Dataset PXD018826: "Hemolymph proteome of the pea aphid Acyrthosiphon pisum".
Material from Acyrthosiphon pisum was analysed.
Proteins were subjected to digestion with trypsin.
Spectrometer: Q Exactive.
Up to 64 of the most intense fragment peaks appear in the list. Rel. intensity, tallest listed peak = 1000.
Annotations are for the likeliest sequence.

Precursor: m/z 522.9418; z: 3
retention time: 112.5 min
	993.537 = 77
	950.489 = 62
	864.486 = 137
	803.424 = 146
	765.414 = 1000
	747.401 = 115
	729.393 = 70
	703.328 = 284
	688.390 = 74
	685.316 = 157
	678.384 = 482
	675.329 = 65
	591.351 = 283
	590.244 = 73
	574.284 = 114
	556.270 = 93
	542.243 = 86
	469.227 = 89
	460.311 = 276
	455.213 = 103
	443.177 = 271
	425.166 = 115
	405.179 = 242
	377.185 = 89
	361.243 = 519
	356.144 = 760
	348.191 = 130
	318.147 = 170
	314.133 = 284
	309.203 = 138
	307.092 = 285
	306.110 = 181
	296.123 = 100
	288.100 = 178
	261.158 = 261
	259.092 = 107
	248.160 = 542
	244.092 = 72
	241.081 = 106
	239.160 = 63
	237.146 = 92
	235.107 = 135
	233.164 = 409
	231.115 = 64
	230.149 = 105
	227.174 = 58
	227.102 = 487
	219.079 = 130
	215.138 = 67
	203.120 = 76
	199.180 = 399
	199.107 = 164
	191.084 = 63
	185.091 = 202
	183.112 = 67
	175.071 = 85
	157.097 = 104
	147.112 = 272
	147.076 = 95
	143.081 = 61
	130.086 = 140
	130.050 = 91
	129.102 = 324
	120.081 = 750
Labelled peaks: 765.414 y7+; 356.144 internal PEE; 120.081 F immonium; 248.160 y2+; 361.243 y3+; 227.102 internal PE; 678.384 y6+; 233.164 a2+; 129.102 y1-H2O+; 703.328 b6+; 314.133 internal SPE; 591.351 y5+; 460.311 y4+; 147.112 y1+; 443.177 internal SPEE; 261.158 b2+; 405.179 internal VSSM; 185.091 internal SP; 306.110 internal SSM; 288.100 internal SSM-H2O; 318.147 internal SMV; 199.107 internal PE-CO; 685.316 b6-H2O+; 130.086 y1-NH3+; 864.486 y8+; 235.107 internal FS; 219.079 internal SM; 348.191 b3+; 747.401 y7-H2O+; 574.284 b5+; 259.092 internal EE; 241.081 internal EE-H2O; 230.149 y2-H2O+; 157.097 internal SP-CO; 455.213 internal PEEV; 296.123 internal SPE-H2O; 147.076 internal SS-CO; 556.270 b5-H2O+; 542.243 internal PEEVS; 175.071 internal SS; 203.120 internal MV-CO; 215.138 internal LT; 675.329 a6+; 231.115 internal MV; 191.084 internal SM-CO
Best match: IFSPEEVSSMVLTK (0.99)
Molecular formula: C70H115N15O23S
Mass error: +1.6 ppm
Share of listed intensity explained: 83%
Backbone bonds with an ion: 11 of 13
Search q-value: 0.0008
From protein: Heat shock 70 kDa protein cognate 4 (A0A8R2A6W2)
Residues: 114-127
Residues whose order the peaks leave open: I1-F2, P4-E5